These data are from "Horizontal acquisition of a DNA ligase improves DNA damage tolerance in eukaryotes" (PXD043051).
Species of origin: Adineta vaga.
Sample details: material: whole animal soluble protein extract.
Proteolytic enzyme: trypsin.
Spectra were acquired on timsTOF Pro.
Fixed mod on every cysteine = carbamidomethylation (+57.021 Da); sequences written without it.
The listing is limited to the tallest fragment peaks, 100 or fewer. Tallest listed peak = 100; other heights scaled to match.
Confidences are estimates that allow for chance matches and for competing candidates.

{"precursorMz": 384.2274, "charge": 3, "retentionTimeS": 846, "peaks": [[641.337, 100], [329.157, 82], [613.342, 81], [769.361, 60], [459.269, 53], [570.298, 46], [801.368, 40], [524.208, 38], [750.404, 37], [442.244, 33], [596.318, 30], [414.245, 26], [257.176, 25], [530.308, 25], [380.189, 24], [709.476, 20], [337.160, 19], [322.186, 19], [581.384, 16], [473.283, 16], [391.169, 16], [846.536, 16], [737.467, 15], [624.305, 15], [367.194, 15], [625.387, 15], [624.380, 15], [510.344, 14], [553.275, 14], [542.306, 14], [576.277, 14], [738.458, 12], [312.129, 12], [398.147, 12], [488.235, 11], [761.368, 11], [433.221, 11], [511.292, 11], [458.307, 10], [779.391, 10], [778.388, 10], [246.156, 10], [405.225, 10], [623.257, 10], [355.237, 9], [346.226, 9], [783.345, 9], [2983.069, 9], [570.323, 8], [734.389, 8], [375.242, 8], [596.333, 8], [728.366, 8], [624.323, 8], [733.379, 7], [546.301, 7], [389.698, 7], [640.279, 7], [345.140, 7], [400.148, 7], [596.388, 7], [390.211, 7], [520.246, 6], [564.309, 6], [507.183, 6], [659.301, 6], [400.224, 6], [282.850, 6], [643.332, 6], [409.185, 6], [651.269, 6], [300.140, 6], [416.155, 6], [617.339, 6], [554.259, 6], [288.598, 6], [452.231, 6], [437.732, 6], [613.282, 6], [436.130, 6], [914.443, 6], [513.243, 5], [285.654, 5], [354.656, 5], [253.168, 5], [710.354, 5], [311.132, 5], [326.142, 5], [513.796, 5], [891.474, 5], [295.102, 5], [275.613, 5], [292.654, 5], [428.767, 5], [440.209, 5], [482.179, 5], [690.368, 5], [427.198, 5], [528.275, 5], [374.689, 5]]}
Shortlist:
#1 RGDLQAHILK (prob. 99%)
Precursor mass error: -1.3 ppm | Share of listed intensity explained: 40% | Bonds covered: 6 of 9 | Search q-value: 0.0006 | Precursor neutral mass: 1149.660 Da | Residues whose order the peaks leave open: R1-D3, L9-K10
Interpreted peaks: 285.65 b5++ | 312.13 b3-NH3 | 322.19 internal-AHI | 329.16 b3 | 337.16 internal-QAH | 389.70 b7++ | 414.25 a4 | 437.73 b8-NH3++ | 442.24 b4 | 510.34 y4 | 542.31 a5 | 553.28 b5-NH3 | 570.30 b5 | 581.38 y5 | 613.34 a6 | 624.31 b6-NH3 | 641.34 b6 | 750.40 a7 | 761.37 b7-NH3 | 778.39 b7 | 779.39 b7 isotope | 891.47 b8